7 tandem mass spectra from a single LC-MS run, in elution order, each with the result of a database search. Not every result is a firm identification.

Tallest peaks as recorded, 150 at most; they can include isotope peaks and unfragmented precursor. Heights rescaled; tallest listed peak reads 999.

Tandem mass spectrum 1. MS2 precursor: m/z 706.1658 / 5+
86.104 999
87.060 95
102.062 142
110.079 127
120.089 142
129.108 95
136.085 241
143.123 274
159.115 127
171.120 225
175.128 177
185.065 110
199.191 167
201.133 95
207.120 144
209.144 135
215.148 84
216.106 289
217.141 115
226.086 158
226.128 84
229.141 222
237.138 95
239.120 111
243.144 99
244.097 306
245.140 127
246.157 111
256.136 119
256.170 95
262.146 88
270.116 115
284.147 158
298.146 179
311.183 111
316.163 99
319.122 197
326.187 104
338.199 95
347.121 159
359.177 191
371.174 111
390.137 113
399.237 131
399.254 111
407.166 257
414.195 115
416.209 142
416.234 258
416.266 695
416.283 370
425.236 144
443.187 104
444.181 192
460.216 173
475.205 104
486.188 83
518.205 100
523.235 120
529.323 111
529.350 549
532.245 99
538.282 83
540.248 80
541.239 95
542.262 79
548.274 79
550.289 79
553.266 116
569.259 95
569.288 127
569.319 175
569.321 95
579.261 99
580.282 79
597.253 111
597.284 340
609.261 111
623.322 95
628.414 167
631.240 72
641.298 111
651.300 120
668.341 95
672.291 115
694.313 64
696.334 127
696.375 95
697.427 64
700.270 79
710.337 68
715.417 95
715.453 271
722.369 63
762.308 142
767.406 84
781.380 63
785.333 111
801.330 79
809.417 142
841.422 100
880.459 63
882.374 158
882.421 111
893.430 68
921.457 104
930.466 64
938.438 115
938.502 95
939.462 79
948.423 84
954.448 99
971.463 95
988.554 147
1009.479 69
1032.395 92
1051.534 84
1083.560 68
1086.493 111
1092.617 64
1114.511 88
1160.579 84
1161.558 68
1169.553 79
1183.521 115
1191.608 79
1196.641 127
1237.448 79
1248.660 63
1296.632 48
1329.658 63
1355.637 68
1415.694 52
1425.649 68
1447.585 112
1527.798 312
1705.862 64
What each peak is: 246.157 = y2 +AR; 416.266 = y4 +GI; 529.350 = y5 +L; 628.414 = y6 +V; 715.453 = y7 +S; 988.554 = y9 +C(+57.02)L; 1160.579 = y11 +GD; 1527.798 = y14 +PNR; 1092.617 = y20^2; 414.195 = b4; 893.430 = b16^2; 399.237 = y4-17; 697.427 = y7-18; 1083.560 = y20-18^2; 841.422 = b15-17^2; 143.123 = a2
Match: GLNEYAPFNTHVLEISLTPNRGDC(+57.02)LSVLGIAR
Confidence: fairly high
Modifications: carbamidomethylation on C24
Calculated mass: 3525.8038 Da
Precursor error: -3.2 ppm
Protein's organism: Helicobacter pylori

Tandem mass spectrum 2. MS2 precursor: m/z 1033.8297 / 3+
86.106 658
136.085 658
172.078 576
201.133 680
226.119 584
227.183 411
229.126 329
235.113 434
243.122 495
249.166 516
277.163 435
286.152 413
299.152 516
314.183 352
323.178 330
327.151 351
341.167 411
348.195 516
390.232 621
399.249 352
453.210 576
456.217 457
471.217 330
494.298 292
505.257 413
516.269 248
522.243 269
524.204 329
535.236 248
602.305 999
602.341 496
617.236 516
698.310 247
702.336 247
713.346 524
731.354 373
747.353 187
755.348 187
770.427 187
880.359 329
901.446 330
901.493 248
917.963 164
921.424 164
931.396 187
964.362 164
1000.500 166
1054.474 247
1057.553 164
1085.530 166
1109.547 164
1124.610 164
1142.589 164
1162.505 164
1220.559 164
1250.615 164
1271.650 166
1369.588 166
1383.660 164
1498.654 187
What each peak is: 390.232 = y3 +KDK; 505.257 = y4 +D; 602.305 = y5 +P; 731.354 = y6 +E; 901.446 = y8 +GI; 1142.589 = y10 +QL; 921.424 = y16^2; 471.217 = b5; 747.353 = b7 +YI; 713.346 = y6-18; 1124.610 = y10-18; 1498.654 = y14-17; 453.210 = b5-18; 617.236 = b6-17; 348.195 = int(AYI)
Match: GNVEAYILLGDIYYSGNDQLGIEPDKDK
Confidence: low
Other contenders: GNVEAYIILGDIYYSGNDQLGIEPDKDK - low
Leucine and isoleucine cannot be told apart here.

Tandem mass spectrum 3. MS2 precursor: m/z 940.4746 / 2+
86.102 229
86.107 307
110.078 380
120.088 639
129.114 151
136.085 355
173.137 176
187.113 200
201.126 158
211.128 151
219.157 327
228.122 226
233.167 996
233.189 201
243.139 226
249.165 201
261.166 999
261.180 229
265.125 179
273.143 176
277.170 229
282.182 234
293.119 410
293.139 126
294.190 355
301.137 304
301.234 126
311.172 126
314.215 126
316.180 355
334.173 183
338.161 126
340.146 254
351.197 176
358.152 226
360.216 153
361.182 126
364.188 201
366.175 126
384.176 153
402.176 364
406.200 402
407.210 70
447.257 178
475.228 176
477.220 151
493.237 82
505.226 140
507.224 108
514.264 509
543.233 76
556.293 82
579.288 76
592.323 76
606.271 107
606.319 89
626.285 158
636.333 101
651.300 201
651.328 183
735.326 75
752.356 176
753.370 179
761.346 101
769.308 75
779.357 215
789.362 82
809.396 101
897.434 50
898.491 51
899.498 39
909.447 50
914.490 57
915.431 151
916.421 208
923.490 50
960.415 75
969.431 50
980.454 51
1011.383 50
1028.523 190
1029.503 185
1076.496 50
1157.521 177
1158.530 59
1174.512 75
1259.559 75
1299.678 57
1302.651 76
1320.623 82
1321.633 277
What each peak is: 294.190 = y2 +FK; 351.197 = y3 +G; 514.264 = y4 +Y; 651.328 = y5 +H; 752.356 = y6 +T; 915.431 = y7 +Y; 1028.523 = y8 +I; 1157.521 = y9 +E; 579.288 = y9^2; 1320.623 = y10 +Y; 261.166 = b2 +LF; 360.216 = b3 +V; 447.257 = b4 +S; 334.173 = y3-17; 735.326 = y6-17; 897.434 = y7-18; 1302.651 = y10-18; 243.139 = b2-18; 233.167 = a2; 358.152 = int(HYG); 364.188 = int(SLY); 402.176 = int(YTH); 406.200 = int(LYE); 505.226 = int(HYGF); 407.210 = int(LYE) 13C; 1158.530 = y9 13C
Match: LFVSLYEIYTHYGFK
Confidence: high
Modifications: none
Calculated mass: 1878.9556 Da
Precursor error: -11.2 ppm
Protein's organism: Helicobacter pylori

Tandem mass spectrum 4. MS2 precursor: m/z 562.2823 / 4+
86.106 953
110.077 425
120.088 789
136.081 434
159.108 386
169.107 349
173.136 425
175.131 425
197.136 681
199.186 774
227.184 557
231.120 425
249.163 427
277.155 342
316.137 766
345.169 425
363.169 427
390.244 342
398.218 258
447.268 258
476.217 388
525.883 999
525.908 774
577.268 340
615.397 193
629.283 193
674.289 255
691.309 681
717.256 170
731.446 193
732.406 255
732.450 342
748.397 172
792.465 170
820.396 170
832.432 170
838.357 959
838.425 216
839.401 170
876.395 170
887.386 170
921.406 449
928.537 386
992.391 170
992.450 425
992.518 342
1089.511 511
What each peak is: 476.217 = y3 +WDR; 577.268 = y4 +T; 691.309 = y5 +N; 838.357 = y6 +F; 227.184 = b2 +II; 390.244 = b3 +Y; 674.289 = y5-17; 820.396 = y6-18; 921.406 = y7-64; 992.450 = y8-64; 1089.511 = y9-64; 199.186 = a2
Match: IIYLGSFAEVPAM(+15.99)FNTWDR
Confidence: fairly high
Modifications: oxidation on M13
Calculated mass: 2245.0878 Da
Precursor error: +5.5 ppm

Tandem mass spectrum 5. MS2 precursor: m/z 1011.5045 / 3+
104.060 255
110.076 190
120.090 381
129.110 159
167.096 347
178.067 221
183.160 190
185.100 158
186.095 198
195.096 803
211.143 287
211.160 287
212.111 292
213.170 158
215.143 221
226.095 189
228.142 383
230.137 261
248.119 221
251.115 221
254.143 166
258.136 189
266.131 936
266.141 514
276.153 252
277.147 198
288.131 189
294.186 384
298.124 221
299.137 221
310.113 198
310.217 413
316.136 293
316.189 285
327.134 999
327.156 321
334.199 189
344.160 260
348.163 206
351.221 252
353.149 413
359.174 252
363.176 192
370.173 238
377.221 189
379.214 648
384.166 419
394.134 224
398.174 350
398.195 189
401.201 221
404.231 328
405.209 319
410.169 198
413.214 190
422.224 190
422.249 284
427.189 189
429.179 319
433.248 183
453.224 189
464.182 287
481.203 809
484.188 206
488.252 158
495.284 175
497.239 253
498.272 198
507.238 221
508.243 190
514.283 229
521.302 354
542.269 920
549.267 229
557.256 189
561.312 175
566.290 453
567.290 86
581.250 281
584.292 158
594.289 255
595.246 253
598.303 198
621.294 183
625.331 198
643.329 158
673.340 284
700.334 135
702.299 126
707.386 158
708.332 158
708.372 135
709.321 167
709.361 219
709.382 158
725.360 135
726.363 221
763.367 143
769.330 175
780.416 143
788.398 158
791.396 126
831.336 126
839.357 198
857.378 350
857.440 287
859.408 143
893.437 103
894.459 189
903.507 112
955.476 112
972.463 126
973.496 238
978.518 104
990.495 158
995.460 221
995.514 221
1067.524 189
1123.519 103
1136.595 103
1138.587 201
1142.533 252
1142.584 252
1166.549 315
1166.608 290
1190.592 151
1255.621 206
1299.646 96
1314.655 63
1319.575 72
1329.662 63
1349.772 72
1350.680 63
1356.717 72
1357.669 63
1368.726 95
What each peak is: 294.186 = y2 +FK; 422.249 = y3 +Q; 521.302 = y4 +V; 709.361 = y6 +GM; 780.416 = y7 +A; 894.459 = y8 +N; 995.514 = y9 +T; 498.272 = y9^2; 1142.584 = y10 +F; 1255.621 = y11 +L; 1368.726 = y12 +L; 195.096 = b2 +GH; 266.131 = b3 +A; 379.214 = b4 +I; 542.269 = b5 +Y; 726.363 = b7 +PS; 857.378 = b8 +M; 1067.524 = b10 +PL; 1166.608 = b11 +V; 277.147 = y2-17; 404.231 = y3-18; 405.209 = y3-17; 763.367 = y7-17; 978.518 = y9-17; 248.119 = b3-18; 621.294 = b6-18; 708.332 = b7-18; 839.357 = b8-18; 167.096 = a2; 351.221 = a4; 514.283 = a5; 298.124 = int(PSM-18); 310.217 = int(PLV); 316.136 = int(PSM); 327.134 = int(PND); 344.160 = int(TNAG); 348.163 = int(YPS); 359.174 = int(MVQ); 363.176 = int(FTN); 398.174 = int(PNDA); 401.201 = int(DATL)
Match: GHAIYPSMPLVPNDATLLFTNAGMVQFK
Confidence: high
Modifications: none
Calculated mass: 3031.5300 Da
Precursor error: -12.6 ppm
Protein's organism: Helicobacter pylori

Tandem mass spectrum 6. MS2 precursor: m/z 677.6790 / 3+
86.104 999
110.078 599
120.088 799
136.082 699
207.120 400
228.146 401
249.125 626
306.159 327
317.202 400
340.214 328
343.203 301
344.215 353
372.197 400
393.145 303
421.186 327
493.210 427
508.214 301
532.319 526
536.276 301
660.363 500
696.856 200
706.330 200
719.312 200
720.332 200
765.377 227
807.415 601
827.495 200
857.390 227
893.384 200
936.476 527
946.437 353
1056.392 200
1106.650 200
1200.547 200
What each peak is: 532.319 = y5; 660.363 = y6 +Q; 807.415 = y7 +F; 936.476 = y8 +E
Match: MSFEFIGIGLEFQNTGIK
Confidence: low

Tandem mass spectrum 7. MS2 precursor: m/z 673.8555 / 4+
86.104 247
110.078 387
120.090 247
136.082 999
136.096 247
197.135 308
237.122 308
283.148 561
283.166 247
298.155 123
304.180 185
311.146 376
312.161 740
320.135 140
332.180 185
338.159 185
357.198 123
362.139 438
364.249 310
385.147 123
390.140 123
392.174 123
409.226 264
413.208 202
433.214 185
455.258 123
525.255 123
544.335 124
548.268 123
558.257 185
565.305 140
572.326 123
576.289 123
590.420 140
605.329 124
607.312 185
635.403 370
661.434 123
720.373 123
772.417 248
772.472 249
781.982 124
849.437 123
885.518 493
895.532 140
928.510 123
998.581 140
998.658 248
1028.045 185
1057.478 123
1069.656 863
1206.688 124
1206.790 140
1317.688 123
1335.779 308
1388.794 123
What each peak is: 409.226 = y3 +YAR; 635.403 = y5 +LL; 772.472 = y6 +H; 885.518 = y7 +L; 998.581 = y8 +I; 1069.656 = y9 +A; 1206.688 = y10 +H; 1335.779 = y11 +E; 781.982 = y14^2 +GGI; 1028.045 = y18^2; 311.146 = b2 +YF; 136.082 = a1; 283.148 = a2; 312.161 = int(PVD); 413.208 = int(PVDT)
Match: YFMPVDTYIGGIEHAILHLLYAR
Confidence: fairly high
Modifications: none
Calculated mass: 2691.3883 Da
Precursor error: +1.7 ppm
Protein's organism: Helicobacter pylori

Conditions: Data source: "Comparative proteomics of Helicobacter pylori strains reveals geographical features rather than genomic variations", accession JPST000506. The sample: organism: Helicobacter pylori. Peptides were produced with trypsin as the protease.